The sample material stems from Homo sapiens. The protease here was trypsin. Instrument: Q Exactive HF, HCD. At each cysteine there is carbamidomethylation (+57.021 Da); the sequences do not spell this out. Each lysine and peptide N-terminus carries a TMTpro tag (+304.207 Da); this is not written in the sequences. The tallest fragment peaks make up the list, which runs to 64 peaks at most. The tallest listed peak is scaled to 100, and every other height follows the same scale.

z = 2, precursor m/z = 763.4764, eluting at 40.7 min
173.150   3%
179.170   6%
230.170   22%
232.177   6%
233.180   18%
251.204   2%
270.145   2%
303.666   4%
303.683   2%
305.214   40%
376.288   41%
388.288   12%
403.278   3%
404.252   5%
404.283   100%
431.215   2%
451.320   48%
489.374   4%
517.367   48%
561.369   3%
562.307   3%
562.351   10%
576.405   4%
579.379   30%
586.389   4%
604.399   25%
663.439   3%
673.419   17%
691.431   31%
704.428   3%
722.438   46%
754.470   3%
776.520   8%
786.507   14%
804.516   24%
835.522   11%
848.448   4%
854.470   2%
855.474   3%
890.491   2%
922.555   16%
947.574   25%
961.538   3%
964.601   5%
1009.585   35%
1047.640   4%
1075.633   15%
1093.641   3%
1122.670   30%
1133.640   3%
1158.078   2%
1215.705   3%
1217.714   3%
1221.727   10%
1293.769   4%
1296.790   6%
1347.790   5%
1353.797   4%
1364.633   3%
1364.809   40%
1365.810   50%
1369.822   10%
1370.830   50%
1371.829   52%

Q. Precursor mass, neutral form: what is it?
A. 1524.938 Da [(m/z − 1.00728) × 2].

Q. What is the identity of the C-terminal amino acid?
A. That is lysine (K).

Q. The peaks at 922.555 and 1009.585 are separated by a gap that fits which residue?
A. Measured gap 87.030 versus residue mass 87.032: a match to serine (S).

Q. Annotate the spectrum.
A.
tag ion 305.214
a1 376.288
b1 404.283
SSIE[Methyl] internal 431.215
y1 451.320
a2 489.374
b2 517.367
y2-H2O 561.369
y2-NH3 562.351
a3 576.405
y2 579.379
b3-H2O 586.389
b3 604.399
a4 663.439
b4-H2O 673.419
b4 691.431
y3-H2O 704.428
y3 722.438
p-H2O 2+ 754.470
a5 776.520
b5-H2O 786.507
b5 804.516
y4 835.522
y5 922.555
b6 947.574
y6 1009.585
a7 1047.640
b7 1075.633
y7 1122.670

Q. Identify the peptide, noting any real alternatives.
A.
#1 VISSIE[Methyl]QK	0.85
#2 other	0.15